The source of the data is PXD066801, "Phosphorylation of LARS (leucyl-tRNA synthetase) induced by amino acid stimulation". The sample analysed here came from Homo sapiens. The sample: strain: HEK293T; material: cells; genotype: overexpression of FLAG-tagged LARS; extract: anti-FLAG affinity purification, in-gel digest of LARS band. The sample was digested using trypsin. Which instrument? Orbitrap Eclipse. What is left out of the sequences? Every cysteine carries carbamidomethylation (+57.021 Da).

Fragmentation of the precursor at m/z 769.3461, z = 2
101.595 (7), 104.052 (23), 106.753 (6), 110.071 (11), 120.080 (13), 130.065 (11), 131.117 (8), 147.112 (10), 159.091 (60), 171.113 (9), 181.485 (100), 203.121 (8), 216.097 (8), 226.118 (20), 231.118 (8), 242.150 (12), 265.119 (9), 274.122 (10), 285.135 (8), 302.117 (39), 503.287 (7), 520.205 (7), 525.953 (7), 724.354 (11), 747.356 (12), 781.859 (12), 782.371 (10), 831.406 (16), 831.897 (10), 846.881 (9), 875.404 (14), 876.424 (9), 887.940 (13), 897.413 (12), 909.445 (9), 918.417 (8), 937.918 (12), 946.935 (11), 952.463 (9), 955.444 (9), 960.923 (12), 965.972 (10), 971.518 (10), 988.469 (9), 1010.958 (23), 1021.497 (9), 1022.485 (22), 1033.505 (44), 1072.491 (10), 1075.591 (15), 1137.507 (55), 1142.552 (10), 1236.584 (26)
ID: (ac)-AGMVDFQDEEQVK
Confidence: firm
Mods: acetylation on the N-terminus
Calculated mass: 1536.6766 Da
Cleavages seen: 7 of 12
From protein: Cytochrome c oxidase assembly factor 7 (COA7, Q96BR5)
Protein's organism: Homo sapiens
Peak labels: 104.052 is Imm-M | 120.080 is Imm-F | 147.112 is y1+ | 274.122 is a3+ | 302.117 is b3+ | 503.287 is y4+ | 520.205 is FQDE internal | 747.356 is y6+ | 875.404 is y7+ | 1022.485 is y8+ | 1137.507 is y9+ | 1236.584 is y10+